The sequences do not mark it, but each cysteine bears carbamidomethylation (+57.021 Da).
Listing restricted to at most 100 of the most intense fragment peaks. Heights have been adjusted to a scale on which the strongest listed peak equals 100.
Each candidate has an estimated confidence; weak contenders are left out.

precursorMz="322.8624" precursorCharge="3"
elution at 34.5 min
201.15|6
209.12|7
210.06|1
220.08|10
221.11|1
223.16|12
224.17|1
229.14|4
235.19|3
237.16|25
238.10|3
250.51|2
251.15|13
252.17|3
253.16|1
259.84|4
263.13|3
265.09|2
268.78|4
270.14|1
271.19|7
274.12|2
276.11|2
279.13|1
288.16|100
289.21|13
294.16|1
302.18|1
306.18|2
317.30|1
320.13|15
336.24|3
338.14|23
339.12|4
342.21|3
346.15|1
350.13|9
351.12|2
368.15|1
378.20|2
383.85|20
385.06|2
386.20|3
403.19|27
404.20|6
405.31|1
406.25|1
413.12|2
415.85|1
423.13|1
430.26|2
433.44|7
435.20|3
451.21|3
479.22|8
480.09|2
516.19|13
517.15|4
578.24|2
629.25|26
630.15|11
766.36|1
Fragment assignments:
mz,ion
288.16,y2
403.19,y3
516.19,y4
629.25,y5
383.85,y6^2
433.44,y7^2
201.15,b2
338.14,b3
451.21,b4
271.19,y2-NH3
386.20,y3-NH3
320.13,b3-H2O
404.20,y3 isotope
517.15,y4 isotope
630.15,y5 isotope
Candidates, best first:
1) TVHLIDLR (secure, 99%)
Modifications: none | Chemical formula: C43H75N13O12 | Theoretical neutral mass: 965.5658 Da | Precursor mass error: -0.5 ppm | Bonds covered: 6 of 7 | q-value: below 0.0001 | Protein: Transcriptional dual regulator GltC (gltC, P20668) | Residues: 181-188 | Precursor neutral mass: 965.565 Da

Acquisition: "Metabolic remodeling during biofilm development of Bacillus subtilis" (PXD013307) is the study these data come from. The material is from Bacillus subtilis subsp. subtilis NCIB 3610 = ATCC 6051 = DSM 10. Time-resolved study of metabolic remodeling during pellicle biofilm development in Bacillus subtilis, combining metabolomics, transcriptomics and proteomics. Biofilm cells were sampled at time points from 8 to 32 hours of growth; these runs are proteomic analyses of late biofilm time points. Recorded for this sample: strain: NCIB 3610; material: pellicle biofilm cells; time: 28 h. Proteins were proteolysed with trypsin. Fragmentation was done with HCD. Fragment tolerance: 0.5 m/z.